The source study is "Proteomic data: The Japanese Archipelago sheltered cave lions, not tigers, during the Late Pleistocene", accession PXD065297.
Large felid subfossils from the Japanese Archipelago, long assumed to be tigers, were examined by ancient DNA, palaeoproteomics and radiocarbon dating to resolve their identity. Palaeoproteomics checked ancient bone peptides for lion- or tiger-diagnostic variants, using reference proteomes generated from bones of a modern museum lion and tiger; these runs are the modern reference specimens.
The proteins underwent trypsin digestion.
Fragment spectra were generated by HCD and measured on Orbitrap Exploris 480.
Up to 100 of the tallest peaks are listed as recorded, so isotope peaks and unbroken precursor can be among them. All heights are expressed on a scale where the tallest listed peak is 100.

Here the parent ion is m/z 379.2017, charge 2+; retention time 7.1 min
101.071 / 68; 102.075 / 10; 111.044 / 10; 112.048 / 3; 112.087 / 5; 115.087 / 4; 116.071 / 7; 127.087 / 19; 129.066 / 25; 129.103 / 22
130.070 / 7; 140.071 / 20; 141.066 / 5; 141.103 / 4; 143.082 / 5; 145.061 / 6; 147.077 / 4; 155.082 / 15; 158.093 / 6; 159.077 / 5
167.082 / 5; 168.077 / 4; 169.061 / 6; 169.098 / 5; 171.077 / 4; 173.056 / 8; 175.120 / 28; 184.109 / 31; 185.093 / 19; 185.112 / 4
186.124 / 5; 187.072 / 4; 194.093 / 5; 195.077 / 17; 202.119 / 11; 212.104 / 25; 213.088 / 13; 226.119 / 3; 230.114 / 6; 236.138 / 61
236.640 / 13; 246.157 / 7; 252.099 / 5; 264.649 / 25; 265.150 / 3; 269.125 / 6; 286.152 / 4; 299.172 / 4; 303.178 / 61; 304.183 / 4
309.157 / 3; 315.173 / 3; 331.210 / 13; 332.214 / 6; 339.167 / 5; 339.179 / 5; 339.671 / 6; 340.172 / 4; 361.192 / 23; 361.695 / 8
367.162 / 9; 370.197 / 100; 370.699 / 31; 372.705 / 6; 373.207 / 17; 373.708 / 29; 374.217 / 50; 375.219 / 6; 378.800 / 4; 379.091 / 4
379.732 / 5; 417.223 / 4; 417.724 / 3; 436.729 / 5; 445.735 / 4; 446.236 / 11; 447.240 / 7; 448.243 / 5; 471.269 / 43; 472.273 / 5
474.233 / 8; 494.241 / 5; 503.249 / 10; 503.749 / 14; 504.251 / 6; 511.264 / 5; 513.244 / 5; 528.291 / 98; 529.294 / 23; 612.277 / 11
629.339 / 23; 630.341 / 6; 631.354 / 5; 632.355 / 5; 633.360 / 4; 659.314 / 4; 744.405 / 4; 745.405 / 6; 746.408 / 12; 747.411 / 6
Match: QTGPAGAR - almost certain
PTMs: none
Formula: C30H52N12O11
Calculated mass: 756.3879 Da
Mass error: +1.3 ppm
Explained intensity: 64%
Specificity: one end was not made by the enzyme
Order not shown by the fragments: none
Ions assigned:
175.12 → y1
246.16 → y2
303.18 → y3
374.22 → y4
471.27 → y5
236.14 → y5^2
528.29 → y6
264.65 → y6^2
629.34 → y7
315.17 → y7^2
230.11 → b2
158.09 → y1-NH3
286.15 → y3-NH3
511.26 → y6-NH3
212.10 → b2-H2O
213.09 → b2-NH3
269.13 → b3-H2O
367.16 → b4-NH3
494.24 → b6-H2O
101.07 → a1
202.12 → a2
370.20 → p-H2O^2
127.09 → int(GP-CO)
129.07 → int(AG)
141.07 → int(TG-H2O)
141.10 → int(PA-CO)
155.08 → int(GP)
159.08 → int(TG)
169.10 → int(PA)
226.12 → int(GPA)
112.09 → imm R-NH3
102.08 → a1+i
130.07 → int(AG)+i
236.64 → y5^2+i
265.15 → y6^2+i
304.18 → y3+i
370.70 → p-H2O^2+i
375.22 → y4+i
472.27 → y5+i
529.29 → y6+i
630.34 → y7+i